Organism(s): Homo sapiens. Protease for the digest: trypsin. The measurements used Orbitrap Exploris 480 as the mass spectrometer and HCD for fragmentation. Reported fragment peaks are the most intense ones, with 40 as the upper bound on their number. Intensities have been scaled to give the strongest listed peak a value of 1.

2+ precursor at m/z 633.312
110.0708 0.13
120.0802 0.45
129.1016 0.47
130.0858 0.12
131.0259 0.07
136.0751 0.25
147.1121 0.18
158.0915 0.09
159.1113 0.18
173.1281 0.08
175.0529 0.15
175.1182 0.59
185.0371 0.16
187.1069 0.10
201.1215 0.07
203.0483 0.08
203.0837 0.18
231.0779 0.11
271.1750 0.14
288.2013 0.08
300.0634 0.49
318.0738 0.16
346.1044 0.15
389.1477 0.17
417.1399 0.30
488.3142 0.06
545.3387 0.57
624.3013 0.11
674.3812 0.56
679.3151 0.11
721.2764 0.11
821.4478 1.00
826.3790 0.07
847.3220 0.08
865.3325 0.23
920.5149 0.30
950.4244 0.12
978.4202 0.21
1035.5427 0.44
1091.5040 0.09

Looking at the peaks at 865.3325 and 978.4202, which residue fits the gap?
The interval measures 113.0877 and matches leucine or isoleucine (L/I), residue mass 113.0841.

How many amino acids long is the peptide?
11 amino acid residues.

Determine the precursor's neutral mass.
By the relation M = (m/z − 1.00728) × 2, M is 1264.609 Da.

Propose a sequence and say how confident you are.
M(+15.99)T(-18.01)DVFEGSIIR
ID confidence: 0.90
Close rivals: none

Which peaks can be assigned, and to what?
immonium F (120.0802) | y1-NH3 (158.0915) | internal SI-CO (173.1281) | y1 (175.1182) | internal SI (201.1215) | a2 (203.0837) | b2 (231.0779) | y2-NH3 (271.1750) | y2 (288.2013) | b3 (346.1044) | y4 (488.3142) | y5 (545.3387) | p-H2O(2+) (624.3013) | y6 (674.3812) | b6 (721.2764) | y7 (821.4478) | b8-H2O (847.3220) | b8 (865.3325) | y8 (920.5149) | a9 (950.4244) | b9 (978.4202) | y9 (1035.5427) | b10 (1091.5040)

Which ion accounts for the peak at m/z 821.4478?
The annotation at m/z 821.4478 is y7, which stands for the last 7 residues (FEGSIIR), charge 1+.

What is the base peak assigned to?
m/z 821.4478 is labelled y7, which refers to the last 7 residues (FEGSIIR), charge 1+.